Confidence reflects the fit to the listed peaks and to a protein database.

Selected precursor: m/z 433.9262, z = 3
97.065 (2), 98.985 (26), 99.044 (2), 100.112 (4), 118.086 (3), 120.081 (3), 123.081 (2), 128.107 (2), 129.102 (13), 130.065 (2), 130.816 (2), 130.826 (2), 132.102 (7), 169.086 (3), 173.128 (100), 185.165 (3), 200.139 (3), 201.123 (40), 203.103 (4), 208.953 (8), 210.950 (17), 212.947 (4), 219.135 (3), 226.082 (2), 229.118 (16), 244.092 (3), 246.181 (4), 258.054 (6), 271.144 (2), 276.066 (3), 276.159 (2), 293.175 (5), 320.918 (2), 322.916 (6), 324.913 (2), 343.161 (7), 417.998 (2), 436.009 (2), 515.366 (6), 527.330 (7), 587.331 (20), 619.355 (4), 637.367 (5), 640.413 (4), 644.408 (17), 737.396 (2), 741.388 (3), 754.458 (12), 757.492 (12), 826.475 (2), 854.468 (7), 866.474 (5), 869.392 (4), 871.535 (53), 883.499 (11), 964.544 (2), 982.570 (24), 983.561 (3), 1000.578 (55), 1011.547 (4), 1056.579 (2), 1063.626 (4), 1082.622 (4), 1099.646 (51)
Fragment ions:
118.086 y1+
173.128 a2+
201.123 b2+
226.082 internal EN-H2O
229.118 internal VE
244.092 internal EN
246.181 y2+
343.161 internal VEN
515.366 y4+
527.330 internal ERLK
644.408 y5+
757.492 y6+
871.535 y7+
982.570 y8-H2O+
1000.578 y8+
1082.622 y9-NH3+
1099.646 y9+
Candidate: SLVENIERLKV
Estimated confidence: almost certain, 99%
Chemical formula: C57H102N16O18
Calculated mass: 1298.7558 Da
Precursor error: +0.7 ppm
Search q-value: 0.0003
Protein's organism: Homo sapiens
Order taken from the database: S1-L2, R8-L9

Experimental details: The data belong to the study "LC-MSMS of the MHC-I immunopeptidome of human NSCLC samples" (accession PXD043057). The sample was taken from Homo sapiens. Conditions of this sample: material: lung tumor tissue; clinical group: non-small cell lung carcinoma; extract: MHC class I immunoprecipitation (W6/32), eluted peptides. Take into account that no protease digestion was applied to these peptides. Recorded on orbitrap.